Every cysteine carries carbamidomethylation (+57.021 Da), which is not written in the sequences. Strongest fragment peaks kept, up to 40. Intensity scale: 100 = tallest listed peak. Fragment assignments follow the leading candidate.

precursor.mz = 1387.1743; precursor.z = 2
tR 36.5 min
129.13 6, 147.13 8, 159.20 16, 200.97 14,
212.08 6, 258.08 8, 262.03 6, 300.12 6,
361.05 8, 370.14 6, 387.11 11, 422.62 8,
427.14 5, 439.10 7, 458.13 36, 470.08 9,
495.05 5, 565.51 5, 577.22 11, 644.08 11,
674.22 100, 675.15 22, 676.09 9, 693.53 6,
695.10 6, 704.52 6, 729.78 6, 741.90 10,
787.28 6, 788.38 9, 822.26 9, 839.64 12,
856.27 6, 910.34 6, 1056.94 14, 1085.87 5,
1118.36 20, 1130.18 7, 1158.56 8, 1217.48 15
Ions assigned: y1 147.13, y2 262.03, y3 361.05, y5 577.22, y6 674.22, y7 787.28, y10 1118.36, y11 1217.48, y20^2+ 1056.94, y22^2+ 1158.56, b2 200.97, b3 387.11, b4 458.13, y1-H2O 129.13, b3-NH3 370.14, b6-H2O 644.08, b8-H2O 856.27, y6 iso1 675.15
Proposed sequence: SIWAFGPDSTGPNILVDDTLPSEVDK, probability 90%
Mods: none | Calculated mass: 2772.3494 Da | Error: -5.5 ppm | Explained intensity: 65% | Bonds covered: 12 of 25 | Measured neutral mass: 2772.334 Da

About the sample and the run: The study's record names Drosophila melanogaster and Homo sapiens. Proteolytic enzyme: trypsin. Instrument = Orbitrap Fusion. Fragments were measured at unit resolution, so match them within 0.5 m/z.